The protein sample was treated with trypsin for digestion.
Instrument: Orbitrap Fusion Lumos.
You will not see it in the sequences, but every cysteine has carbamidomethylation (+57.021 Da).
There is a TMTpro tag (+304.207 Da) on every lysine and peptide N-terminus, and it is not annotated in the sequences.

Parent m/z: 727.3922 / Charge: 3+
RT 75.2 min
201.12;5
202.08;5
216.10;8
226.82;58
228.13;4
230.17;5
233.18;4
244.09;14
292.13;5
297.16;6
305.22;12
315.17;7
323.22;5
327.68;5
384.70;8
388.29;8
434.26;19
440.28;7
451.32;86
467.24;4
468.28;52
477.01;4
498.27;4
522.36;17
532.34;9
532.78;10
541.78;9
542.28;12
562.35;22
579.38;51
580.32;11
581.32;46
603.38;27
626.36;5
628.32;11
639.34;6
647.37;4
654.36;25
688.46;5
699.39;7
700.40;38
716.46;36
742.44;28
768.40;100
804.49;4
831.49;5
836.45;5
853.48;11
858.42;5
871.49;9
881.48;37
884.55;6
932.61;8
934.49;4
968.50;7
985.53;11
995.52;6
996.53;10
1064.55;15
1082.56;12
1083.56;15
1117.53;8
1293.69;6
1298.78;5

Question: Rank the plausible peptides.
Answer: YWNINSINEYQK
Probability correct: 99%

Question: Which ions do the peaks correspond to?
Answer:
ion	m/z
b3	768.40
y1	451.32
b1	468.28
y2	579.38
b4	881.48
y3	742.44
b2	654.36
y2-NH3	562.35
b6 M+1	1083.56
b6-H2O	1064.55
internal-NE	244.09
cleaved tag	305.22
b6	1082.56
y5	985.53
a4	853.48
y4	871.49
internal-NE-CO	216.10
internal-INS	315.17
y5-NH3	968.50
a1	440.28
b5	995.52
internal-INS-H2O	297.16
internal-SI	201.12
internal-NS	202.08
a2	626.36
internal-YQ	292.13
internal-NI	228.13